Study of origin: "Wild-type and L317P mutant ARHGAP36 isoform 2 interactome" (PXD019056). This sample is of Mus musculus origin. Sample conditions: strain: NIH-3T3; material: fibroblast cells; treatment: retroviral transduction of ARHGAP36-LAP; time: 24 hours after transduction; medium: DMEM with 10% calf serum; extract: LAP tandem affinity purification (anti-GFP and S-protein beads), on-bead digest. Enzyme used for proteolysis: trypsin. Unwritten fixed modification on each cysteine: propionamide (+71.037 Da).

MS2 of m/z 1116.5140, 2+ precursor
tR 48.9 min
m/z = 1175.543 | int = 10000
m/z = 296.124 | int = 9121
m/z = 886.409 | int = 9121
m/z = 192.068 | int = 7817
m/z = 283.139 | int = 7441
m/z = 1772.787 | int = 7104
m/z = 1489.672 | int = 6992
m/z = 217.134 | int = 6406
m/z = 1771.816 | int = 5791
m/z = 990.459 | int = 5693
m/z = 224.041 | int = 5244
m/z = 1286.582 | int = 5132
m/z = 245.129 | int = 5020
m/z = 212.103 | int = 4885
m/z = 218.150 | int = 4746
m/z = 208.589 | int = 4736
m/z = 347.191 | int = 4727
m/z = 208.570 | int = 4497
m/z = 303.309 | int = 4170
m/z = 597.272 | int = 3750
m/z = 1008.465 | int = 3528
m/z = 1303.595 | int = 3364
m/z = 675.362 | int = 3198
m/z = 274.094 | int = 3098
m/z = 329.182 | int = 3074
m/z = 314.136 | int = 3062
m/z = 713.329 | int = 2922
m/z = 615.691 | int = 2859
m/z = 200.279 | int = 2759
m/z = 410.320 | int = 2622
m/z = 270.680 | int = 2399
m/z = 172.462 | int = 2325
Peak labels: 212.103 (int PN); 217.134 (int PF-CO); 218.150 (y2); 245.129 (int PF); 283.139 (int PNA); 296.124 (b3-H2O); 314.136 (b3); 329.182 (y3-H2O); 347.191 (y3); 597.272 (int PNAWQ); 675.362 (y6); 886.409 (y16^2); 990.459 (y9); 1008.465 (y18^2); 1175.543 (y11); 1286.582 (y12-NH3); 1303.595 (y12); 1489.672 (y13); 1771.816 (y16)
Proposed sequence: DTPFPNAWQGQGEETQVEAK, confident, 99%
Mods: none | Calculated mass: 2231.0131 Da | Matched intensity: 67% | Cleavages seen: 10 of 19 | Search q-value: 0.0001 | Organism: Mus musculus | Precursor neutral mass: 2231.013 Da | Residues whose order the peaks leave open: D1-T2, P5-A7, G10-Q11, G12-E14, T15-V17, A19-K20